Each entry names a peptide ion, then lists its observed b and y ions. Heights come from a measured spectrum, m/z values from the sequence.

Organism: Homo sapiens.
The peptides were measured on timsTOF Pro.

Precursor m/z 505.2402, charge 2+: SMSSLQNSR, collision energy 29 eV
<pre>
376.194: 249 y3
393.144: 300 b4
504.252: 280 y4
506.228: 253 b5
617.337: 241 y5
704.369: 442 y6
748.329: 111 b7
791.401: 999 y7
922.441: 43 y8
</pre>

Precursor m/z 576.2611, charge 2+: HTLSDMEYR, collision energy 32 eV
<pre>
239.114: 577 b2
338.182: 312 y2
554.257: 525 b5
598.265: 715 y4
685.297: 39 b6
713.292: 225 y5
800.324: 999 y6
814.340: 272 b7
913.408: 332 y7
1014.456: 486 y8
</pre>

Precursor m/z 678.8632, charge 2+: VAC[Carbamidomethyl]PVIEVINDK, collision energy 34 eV
<pre>
331.143: 309 b3
376.183: 670 y3
489.267: 585 y4
588.335: 670 y5
717.378: 545 y6
830.462: 999 y7
868.460: 394 b8
929.530: 348 y8
1026.583: 855 y9
1186.614: 381 y10
</pre>

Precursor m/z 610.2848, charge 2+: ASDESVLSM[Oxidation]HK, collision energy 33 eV
<pre>
518.239: 637 y4
631.323: 622 y5
730.392: 934 y6
817.424: 72 y7
946.466: 999 y8
1061.493: 297 y9
</pre>

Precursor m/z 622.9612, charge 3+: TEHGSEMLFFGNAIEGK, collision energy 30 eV
<pre>
333.177: 588 y3
418.219: 607 y8^2+
516.726: 251 b9^2+
517.298: 398 y5
631.341: 417 y6
641.253: 362 b6
688.362: 999 y7
767.853: 741 b14^2+
772.293: 760 b7
835.431: 613 y8
885.377: 172 b8
982.499: 564 y9
1032.446: 576 b9
</pre>

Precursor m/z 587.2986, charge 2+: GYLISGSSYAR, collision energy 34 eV
<pre>
221.092: 299 b2
334.176: 259 b3
447.260: 235 b4
496.251: 188 y4
583.283: 165 y5
640.305: 572 y6
727.337: 999 y7
840.421: 659 y8
953.505: 134 y9
</pre>

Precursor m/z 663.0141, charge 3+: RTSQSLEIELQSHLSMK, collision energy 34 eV
<pre>
337.185: 451 b6^2+
365.185: 999 y3
458.248: 585 b8^2+
472.255: 447 y8^2+
473.247: 391 b4
478.269: 456 y4
536.776: 442 y9^2+
560.279: 525 b5
593.318: 428 y10^2+
615.328: 497 y5
657.840: 520 y11^2+
673.363: 331 b6
702.360: 345 y6
802.405: 995 b7
830.419: 695 y7
855.444: 474 b15^2+
915.489: 410 b8
943.503: 419 y8
1044.532: 378 b9
1072.546: 447 y9
1157.616: 83 b10
1185.630: 138 y10
1372.707: 262 b12
</pre>